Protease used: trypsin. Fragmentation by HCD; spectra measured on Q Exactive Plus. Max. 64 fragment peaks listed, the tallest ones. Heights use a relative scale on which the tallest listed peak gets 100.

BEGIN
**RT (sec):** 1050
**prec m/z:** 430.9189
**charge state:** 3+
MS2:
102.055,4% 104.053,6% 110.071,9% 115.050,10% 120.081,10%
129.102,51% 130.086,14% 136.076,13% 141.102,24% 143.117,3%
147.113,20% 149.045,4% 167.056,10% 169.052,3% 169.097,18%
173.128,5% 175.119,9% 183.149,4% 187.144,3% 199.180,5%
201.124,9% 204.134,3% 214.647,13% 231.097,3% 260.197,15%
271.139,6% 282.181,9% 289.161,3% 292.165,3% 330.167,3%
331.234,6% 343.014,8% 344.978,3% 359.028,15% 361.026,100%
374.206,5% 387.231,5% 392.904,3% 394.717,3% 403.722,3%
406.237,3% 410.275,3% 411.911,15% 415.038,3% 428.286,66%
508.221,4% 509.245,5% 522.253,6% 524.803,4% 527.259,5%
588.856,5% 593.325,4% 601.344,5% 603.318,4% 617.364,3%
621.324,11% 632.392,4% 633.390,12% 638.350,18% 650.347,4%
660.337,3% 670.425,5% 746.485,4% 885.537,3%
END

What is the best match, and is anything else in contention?
KYTEVK(+114.04)PALK (99%)

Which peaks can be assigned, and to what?
m/z 102.055: imm. E
m/z 129.102: y1-H2O
m/z 130.086: y1-NH3
m/z 136.076: imm. Y
m/z 147.113: y1
m/z 214.647: y4(2+)
m/z 260.197: y2
m/z 282.181: PAL internal
m/z 292.165: b2
m/z 330.167: TEV internal
m/z 331.234: y3
m/z 410.275: y4-H2O
m/z 428.286: y4
m/z 522.253: b4
m/z 593.325: a5
m/z 603.318: b5-H2O
m/z 621.324: b5
m/z 670.425: y5

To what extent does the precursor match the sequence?
The deviation from the calculated m/z of 430.9187 is +0.4 ppm.

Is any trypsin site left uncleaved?
It contains 1, located after K1.